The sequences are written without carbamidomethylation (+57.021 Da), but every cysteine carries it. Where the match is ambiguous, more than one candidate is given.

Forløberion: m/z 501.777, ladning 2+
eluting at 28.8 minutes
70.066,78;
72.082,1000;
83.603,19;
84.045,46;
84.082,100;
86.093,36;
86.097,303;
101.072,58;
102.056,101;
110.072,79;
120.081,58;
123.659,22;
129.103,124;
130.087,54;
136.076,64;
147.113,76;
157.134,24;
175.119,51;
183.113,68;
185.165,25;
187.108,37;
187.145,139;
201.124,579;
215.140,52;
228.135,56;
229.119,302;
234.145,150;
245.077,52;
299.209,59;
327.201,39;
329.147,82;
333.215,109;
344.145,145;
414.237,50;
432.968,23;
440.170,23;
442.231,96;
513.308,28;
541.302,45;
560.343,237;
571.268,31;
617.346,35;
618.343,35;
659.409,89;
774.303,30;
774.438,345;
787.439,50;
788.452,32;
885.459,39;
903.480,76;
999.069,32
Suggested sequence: VEDVGGLVSK
Assignment confidence: 99%
Modifications: none | Neutral mass: 1001.539 Da | Residues whose order the peaks leave open: G5-L7
Assigned peaks: 72.08 is imm. V | 201.12 is a2 | 774.44 is y8 | 86.10 is imm. L/I | 229.12 is b2 | 560.34 is y6 | 234.15 is y2 | 344.15 is b3 | 129.10 is y1-H2O | 333.22 is y3 | 102.06 is imm. E | 84.08 is imm. K-NH3 | 659.41 is y7 | 329.15 is int. DVGG | 147.11 is y1 | 903.48 is y9 | 228.14 is int. GGL | 130.09 is y1-NH3 | 245.08 is int. ED | 84.05 is imm. E-H2O | 327.20 is int. VGGL | 187.11 is int. VS

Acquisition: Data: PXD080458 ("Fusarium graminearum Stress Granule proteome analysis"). The sample originates from Fusarium graminearum. Conditions of this sample: extract: stress granule-enriched fraction. The digest was prepared with trypsin. The mass spectrometer used for acquisition was Q Exactive.